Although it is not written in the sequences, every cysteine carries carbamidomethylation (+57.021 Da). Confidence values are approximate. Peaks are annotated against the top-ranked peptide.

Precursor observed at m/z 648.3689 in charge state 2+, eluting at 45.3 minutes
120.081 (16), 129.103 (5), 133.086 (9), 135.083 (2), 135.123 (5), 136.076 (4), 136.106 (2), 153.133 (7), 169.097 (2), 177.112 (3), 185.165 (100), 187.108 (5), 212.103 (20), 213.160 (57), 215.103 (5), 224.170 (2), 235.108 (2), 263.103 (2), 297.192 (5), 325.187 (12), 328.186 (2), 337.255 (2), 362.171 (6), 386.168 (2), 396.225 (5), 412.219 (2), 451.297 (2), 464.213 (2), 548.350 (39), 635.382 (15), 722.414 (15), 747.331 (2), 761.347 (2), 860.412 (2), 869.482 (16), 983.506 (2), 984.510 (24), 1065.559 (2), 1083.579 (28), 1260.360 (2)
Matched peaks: 120.081 = imm F | 135.123 = y1-H2O | 136.106 = y1-NH3 | 153.133 = y1 | 185.165 = a2 | 187.108 = VD-CO internal | 212.103 = PN internal | 213.160 = b2 | 215.103 = VD internal | 224.170 = y2 | 235.108 = FS internal | 263.103 = DF internal | 325.187 = PNI internal | 328.186 = IVD internal | 337.255 = y3 | 362.171 = VDF internal | 386.168 = SSPN internal | 396.225 = PNIA internal | 412.219 = SPNI internal | 451.297 = y4 | 548.350 = y5 | 635.382 = y6 | 722.414 = y7 | 869.482 = y8 | 984.510 = y9 | 1065.559 = y10-H2O | 1083.579 = y10
Possible identities:
1) VIVDFSSPNIAK[Label:13C(6)], very strong
Mods: a heavy SILAC label on K12
Chemical formula: C53[13C]6H96N14O18
Calculated mass: 1294.7228 Da
Share of listed intensity explained: 90%
Backbone bonds with an ion: 10 of 11
From protein: Arginine--tRNA ligase, cytoplasmic (Rars1, Q9D0I9)
Precursor neutral mass: 1294.723 Da
Order not fixed by the main ion series: V1-I2

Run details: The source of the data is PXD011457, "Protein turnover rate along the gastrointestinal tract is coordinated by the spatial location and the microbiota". Sample: Mus musculus. Recorded for this sample: treatment: germ-free. Protease: trypsin. These are HCD spectra.